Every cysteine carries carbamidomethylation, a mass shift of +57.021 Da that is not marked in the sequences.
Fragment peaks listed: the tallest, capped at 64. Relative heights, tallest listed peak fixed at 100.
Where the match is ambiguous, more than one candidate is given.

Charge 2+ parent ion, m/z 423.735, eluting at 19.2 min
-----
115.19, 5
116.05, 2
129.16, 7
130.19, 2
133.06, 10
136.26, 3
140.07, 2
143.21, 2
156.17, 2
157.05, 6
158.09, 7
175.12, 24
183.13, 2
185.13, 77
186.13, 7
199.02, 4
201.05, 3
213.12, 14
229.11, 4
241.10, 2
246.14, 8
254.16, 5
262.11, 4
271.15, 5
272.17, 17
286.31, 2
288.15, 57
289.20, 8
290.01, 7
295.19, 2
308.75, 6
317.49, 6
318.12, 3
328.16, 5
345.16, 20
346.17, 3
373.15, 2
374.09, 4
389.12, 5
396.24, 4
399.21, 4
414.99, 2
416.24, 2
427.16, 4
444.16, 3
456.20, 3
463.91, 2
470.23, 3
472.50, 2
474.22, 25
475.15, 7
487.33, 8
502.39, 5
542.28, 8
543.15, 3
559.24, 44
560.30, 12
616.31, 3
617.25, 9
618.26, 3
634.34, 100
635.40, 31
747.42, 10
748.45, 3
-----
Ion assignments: {"129.16": "a1", "157.05": "y1-H2O", "158.09": "y1-NH3", "175.12": "y1", "288.15": "y2 or b2", "328.16": "b3-NH3", "345.16": "b3", "416.24": "a4", "427.16": "b4-NH3", "444.16": "b4", "559.24": "y5 or b5"}
Candidate: RMGVDIR [almost certain]
Modifications: none; Molecular formula: C34H63N13O10S; Monoisotopic mass: 845.4542 Da; Explained intensity: 27%; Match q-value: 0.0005; Observed mass: 845.455 Da; Residues whose order the peaks leave open: R1-G3, D5-I6

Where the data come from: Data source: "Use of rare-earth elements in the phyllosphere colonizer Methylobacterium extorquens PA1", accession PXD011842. Source organism: Methylorubrum extorquens PA1. Experimental condition: strain: PA1; material: bacterial cells. The enzyme used for digestion was trypsin. Measured on Orbitrap Fusion (HCD). The fragment scans are low resolution (about ±0.5 m/z).